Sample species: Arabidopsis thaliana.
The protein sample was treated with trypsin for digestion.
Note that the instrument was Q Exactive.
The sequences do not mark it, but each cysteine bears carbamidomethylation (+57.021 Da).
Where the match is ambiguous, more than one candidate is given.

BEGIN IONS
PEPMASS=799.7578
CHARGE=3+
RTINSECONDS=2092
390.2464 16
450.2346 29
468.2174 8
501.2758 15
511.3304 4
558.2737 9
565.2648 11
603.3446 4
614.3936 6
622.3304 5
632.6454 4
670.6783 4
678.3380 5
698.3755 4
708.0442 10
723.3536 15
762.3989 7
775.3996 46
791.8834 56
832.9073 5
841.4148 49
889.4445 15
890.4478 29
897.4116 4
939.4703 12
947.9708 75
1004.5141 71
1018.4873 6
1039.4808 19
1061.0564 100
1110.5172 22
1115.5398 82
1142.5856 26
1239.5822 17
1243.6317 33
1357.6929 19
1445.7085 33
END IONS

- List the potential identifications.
  - LYLLNVVHSDKPENPLDSSTR 99%

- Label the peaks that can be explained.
  y4	450.2346
y5	565.2648
y6	678.3380
y7	775.3996
y8	889.4445
y9	1018.4873
y10	1115.5398
y10^2+	558.2737
y11	1243.6317
y13	1445.7085
y13^2+	723.3536
y14^2+	791.8834
y15^2+	841.4148
y17^2+	947.9708
y18^2+	1004.5141
y19^2+	1061.0564
y20^2+	1142.5856
b3	390.2464
y15-NH3^2+	832.9073
y17-NH3^2+	939.4703

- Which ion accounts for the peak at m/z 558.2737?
  m/z: 558.2737 | Ion: y10^2+ | Description: the last 10 residues (PENPLDSSTR), charge 2+

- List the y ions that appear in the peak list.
  y4, y5, y6, y7, y8, y9, y10, y11, y13, y14, y15, y17, y18, y19 and y20.

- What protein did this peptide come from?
  PsbP domain-containing protein 2, chloroplastic (PPD2, Q8VY52), residues 196 to 216; number of other genes with the same peptide: 2.